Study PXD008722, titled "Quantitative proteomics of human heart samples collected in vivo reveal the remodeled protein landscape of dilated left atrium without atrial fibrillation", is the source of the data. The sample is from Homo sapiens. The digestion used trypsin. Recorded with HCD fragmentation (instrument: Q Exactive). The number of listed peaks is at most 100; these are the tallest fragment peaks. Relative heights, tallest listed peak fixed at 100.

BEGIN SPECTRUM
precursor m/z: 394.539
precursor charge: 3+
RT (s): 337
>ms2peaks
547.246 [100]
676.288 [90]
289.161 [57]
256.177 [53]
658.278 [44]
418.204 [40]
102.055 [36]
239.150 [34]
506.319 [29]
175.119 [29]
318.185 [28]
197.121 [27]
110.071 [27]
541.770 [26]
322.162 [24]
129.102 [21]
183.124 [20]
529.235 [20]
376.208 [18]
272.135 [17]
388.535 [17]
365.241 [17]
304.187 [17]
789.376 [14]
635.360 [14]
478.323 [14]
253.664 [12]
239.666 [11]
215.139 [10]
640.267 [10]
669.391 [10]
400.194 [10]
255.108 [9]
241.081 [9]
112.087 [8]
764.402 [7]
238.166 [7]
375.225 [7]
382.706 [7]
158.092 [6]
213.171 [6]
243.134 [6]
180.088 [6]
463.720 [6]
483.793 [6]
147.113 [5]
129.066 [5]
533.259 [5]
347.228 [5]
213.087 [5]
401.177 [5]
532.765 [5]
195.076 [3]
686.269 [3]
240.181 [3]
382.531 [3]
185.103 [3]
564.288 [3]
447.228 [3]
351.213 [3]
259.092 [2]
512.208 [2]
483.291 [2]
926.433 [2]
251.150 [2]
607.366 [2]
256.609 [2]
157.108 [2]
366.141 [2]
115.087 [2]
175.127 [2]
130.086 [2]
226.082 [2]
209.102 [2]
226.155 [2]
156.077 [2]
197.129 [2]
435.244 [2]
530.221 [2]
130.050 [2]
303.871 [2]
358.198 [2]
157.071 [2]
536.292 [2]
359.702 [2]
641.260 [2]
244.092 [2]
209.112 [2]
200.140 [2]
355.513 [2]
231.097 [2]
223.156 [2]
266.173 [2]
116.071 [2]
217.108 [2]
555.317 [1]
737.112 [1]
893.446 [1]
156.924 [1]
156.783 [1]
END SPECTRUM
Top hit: VRHLEEENR
Probability correct: 99%
Theoretical neutral mass: 1180.5949 Da; Share of listed intensity explained: 79%; Protein match: Methylglutaconyl-CoA hydratase, mitochondrial (AUH, Q13825); Protein's organism: Homo sapiens; Order not fixed by the main ion series: none
What each peak is: y1 = 175.119; y2 = 289.161; y3 = 418.204; y4 = 547.246; y5 = 676.288; y6 = 789.376; y7 = 926.433; y7++ = 463.720; y8++ = 541.770; b2 = 256.177; b3++ = 197.121; b4 = 506.319; b4++ = 253.664; b5 = 635.360; b5++ = 318.185; b6 = 764.402; b6++ = 382.706; b7 = 893.446; b7++ = 447.228; y1-H2O = 157.108; y1-NH3 = 158.092; y2-NH3 = 272.135; y3-H2O = 400.194; y3-NH3 = 401.177; y4-H2O = 529.235; y4-NH3 = 530.221; y5-H2O = 658.278; y8-H2O++ = 532.765; y8-NH3++ = 533.259; b2-H2O = 238.166; b2-NH3 = 239.150; b3-H2O = 375.225; b3-NH3 = 376.208; a3 = 365.241; a4 = 478.323; a5 = 607.366; p-H2O+++ = 388.535; internal LE-CO = 215.139; internal HL-CO = 223.156; internal EN-H2O = 226.082; internal EE-CO = 231.097; internal EE-H2O = 241.081; internal LE = 243.134; internal EN = 244.092; internal HL = 251.150; internal EE = 259.092; internal RHLE = 536.292; Imm-E = 102.055; Imm-H = 110.071; Imm-R-NH3 = 112.087